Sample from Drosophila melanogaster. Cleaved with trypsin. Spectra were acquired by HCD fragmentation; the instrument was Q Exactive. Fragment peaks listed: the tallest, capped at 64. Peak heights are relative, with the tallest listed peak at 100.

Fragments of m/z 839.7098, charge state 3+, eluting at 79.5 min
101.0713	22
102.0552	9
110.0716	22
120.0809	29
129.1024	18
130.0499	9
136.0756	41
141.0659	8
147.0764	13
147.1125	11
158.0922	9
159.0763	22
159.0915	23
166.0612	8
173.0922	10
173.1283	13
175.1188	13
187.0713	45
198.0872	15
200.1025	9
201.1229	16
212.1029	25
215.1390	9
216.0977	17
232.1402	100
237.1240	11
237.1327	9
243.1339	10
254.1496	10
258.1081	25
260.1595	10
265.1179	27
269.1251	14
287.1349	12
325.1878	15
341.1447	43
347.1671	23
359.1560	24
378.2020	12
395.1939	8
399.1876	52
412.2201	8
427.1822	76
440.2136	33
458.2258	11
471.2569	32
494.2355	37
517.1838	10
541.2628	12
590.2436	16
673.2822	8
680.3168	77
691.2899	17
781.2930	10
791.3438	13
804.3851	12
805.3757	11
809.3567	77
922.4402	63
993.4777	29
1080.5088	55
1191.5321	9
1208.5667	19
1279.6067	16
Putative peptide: GEATVTYDDTNAAQSAIEWFDGR
Chance of being right: 0.99
Molecular formula: C108H157N29O41; Precursor error: -0.6 ppm; Bonds covered: 15 of 22; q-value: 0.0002; Protein match: RNA-binding protein cabeza (caz, Q27294); Residues: 170-192; Protein's organism: Drosophila melanogaster; Precursor neutral mass: 2516.108 Da
Peak labels: 175.1188 is y1 +R; 232.1402 is y2 +G; 347.1671 is y3 +D; 494.2355 is y4 +F; 680.3168 is y5 +W; 809.3567 is y6 +E; 922.4402 is y7 +I; 993.4777 is y8 +A; 1080.5088 is y9 +S; 1208.5667 is y10 +Q; 1279.6067 is y11 +A; 187.0713 is b2 +GE; 258.1081 is b3 +A; 359.1560 is b4 +T; 458.2258 is b5 +V; 158.0922 is y1-NH3; 791.3438 is y6-H2O; 1191.5321 is y10-NH3; 341.1447 is b4-H2O; 440.2136 is b5-H2O; 541.2628 is b6-H2O; 159.0763 is a2; 173.0922 is AT internal; 173.1283 is TV-CO internal; 198.0872 is TN-H2O internal; 200.1025 is AQ internal; 201.1229 is TV internal; 215.1390 is IE-CO internal; 216.0977 is TN internal; 237.1240 is TY-CO internal; 243.1339 is IE internal; 265.1179 is TY internal; 269.1251 is TNA-H2O internal; 287.1349 is TNA internal; 101.0713 is imm(Q); 102.0552 is imm(E); 120.0809 is imm(F); 136.0756 is imm(Y); 159.0915 is imm(W)